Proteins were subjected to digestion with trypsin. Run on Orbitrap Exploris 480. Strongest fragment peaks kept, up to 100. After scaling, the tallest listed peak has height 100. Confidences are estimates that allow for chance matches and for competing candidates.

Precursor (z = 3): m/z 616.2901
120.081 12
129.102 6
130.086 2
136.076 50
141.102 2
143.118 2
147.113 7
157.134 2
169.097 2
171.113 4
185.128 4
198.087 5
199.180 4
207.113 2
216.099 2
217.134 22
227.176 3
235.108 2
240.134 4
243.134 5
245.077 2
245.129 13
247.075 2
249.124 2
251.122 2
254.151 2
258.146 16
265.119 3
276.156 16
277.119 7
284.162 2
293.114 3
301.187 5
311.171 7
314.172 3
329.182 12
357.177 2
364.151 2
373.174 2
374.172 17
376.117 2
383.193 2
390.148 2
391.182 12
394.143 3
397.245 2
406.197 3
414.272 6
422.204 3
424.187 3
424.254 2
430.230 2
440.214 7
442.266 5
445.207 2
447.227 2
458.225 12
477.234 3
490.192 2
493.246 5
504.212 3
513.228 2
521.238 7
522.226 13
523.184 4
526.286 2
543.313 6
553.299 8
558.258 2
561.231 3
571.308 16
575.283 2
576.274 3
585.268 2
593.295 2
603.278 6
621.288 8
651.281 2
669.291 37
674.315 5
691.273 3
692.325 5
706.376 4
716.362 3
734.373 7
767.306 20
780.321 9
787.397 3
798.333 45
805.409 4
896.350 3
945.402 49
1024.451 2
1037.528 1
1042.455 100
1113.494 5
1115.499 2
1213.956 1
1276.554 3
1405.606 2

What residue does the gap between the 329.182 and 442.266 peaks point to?
The interval measures 113.084 and matches leucine or isoleucine (L/I), residue mass 113.084.

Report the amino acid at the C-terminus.
Lysine [K].

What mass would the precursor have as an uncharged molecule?
1845.848 Da, obtained as 3 × (m/z − 1.00728).

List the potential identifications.
IGSAIEYAPFEFMDEK
Assignment confidence: 99%
Not ruled out: n/a

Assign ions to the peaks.
120.081: immonium F
129.102: y1-H2O
130.086: y1-NH3
136.076: immonium Y
141.102: AP-CO internal
143.118: a2
147.113: y1
157.134: AI-CO internal
169.097: AP internal
171.113: b2
185.128: AI internal
198.087: GSA-H2O internal
207.113: YA-CO internal
216.099: GSA internal
217.134: PF-CO internal
235.108: YA internal
240.134: b3-H2O
243.134: IE internal
245.077: DE internal
245.129: PF internal
247.075: MD internal
249.124: FE-CO internal
258.146: b3
265.119: EY-CO internal
276.156: y2
277.119: FE internal
293.114: EY internal
301.187: a4
311.171: b4-H2O
314.172: AIE internal
329.182: b4
364.151: EYA internal
373.174: y3-H2O
374.172: PFE internal
376.117: MDE internal
391.182: y3
394.143: FMD internal
406.197: IEY internal
414.272: a5
424.187: FEF internal
424.254: b5-H2O
442.266: b5
445.207: APFE internal
477.234: AIEY internal
504.212: y4-H2O
521.238: PFEF internal
522.226: y4
523.184: EFMD internal
543.313: a6
553.299: b6-H2O
571.308: b6
651.281: y5-H2O
669.291: y5
706.376: a7
716.362: b7-H2O
734.373: b7
767.306: PFEFMD internal
780.321: y6-H2O
787.397: b8-H2O
798.333: y6
805.409: b8
945.402: y7
1024.451: y8-H2O
1042.455: y8
1113.494: y9
1276.554: y10
1405.606: y11

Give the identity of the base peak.
You are looking at y8 at m/z 1042.455, which corresponds to the last 8 residues (PFEFMDEK), charge 1+.

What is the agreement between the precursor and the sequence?
The error is -0.6 ppm relative to the theoretical m/z of 616.2904.